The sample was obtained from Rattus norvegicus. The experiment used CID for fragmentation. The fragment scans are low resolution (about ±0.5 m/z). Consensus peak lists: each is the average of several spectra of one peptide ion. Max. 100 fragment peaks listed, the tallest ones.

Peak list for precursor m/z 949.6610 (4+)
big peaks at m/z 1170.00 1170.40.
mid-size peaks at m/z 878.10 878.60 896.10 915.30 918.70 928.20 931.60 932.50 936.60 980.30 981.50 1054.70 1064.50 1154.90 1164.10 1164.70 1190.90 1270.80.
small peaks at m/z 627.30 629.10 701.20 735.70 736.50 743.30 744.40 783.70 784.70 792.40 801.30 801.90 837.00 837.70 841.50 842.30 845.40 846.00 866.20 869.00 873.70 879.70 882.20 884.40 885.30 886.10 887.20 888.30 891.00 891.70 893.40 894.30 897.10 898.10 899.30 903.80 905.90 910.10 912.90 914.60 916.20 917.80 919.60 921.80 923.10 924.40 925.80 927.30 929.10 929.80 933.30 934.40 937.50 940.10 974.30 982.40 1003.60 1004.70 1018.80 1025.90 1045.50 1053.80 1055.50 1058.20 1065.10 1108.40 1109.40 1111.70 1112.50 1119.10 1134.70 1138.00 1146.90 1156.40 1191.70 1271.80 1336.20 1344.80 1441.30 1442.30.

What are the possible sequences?
#1 C(+57.02)QPGYHGDGFHC(+57.02)ASDTVPEDSISGLKPC(+57.02)EYQQR - very strong

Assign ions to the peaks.
b6 743.30, b6 isotope 744.40, b16++ 896.10, b8 915.30, b8 isotope 916.20, y7 980.30, y28+++ 1064.50, y20++ 1154.90, y31+++ 1170.00, y21++ 1190.90, y22++ 1270.80

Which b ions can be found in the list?
b6, b8 and b16.

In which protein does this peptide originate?
Nidogen-2 (Nid2, B5DFC9), residues 934 to 966.